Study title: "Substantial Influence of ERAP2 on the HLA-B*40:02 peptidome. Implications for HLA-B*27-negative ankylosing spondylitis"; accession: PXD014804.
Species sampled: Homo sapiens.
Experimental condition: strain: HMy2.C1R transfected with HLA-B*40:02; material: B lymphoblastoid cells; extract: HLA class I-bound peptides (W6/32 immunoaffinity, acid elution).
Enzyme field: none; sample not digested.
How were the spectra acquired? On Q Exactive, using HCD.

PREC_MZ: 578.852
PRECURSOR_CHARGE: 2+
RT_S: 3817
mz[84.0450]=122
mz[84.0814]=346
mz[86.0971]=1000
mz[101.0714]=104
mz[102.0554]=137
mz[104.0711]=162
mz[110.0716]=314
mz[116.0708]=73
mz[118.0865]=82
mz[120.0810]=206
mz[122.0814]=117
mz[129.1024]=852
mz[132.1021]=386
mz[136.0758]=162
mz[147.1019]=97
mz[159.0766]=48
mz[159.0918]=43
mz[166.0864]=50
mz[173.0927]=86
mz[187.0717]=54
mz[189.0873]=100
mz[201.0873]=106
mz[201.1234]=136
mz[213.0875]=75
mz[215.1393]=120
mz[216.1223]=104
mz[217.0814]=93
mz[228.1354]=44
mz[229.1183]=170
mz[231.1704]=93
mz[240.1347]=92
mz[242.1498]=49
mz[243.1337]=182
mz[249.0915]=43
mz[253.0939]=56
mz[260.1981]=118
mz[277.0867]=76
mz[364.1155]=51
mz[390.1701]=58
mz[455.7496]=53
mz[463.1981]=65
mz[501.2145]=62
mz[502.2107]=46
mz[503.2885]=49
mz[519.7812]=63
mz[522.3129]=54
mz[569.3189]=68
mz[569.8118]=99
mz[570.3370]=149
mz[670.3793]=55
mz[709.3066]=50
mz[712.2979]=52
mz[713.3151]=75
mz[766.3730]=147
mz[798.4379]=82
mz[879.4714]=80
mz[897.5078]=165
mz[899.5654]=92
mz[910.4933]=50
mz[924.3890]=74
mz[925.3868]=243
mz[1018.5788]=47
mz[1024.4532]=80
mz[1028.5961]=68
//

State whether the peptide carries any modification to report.
None to report.

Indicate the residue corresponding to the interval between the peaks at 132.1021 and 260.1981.
Between the peaks lies a gap of 128.0960, matching lysine (K), for which the residue mass is 128.0950.

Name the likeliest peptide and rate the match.
KELEGLQVKI, probability 99%

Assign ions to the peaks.
y1 = 132.1021 | y2 = 260.1981 | y8 = 899.5654 | y9 = 1028.5961 | b6 = 670.3793 | b7 = 798.4379 | b8 = 897.5078 | b2-H2O = 240.1347 | parent-NH3 2+ = 570.3370 | immonium E-H2O = 84.0450 | immonium K-NH3 = 84.0814 | immonium L/I = 86.0971 | immonium Q = 101.0714 | immonium E = 102.0554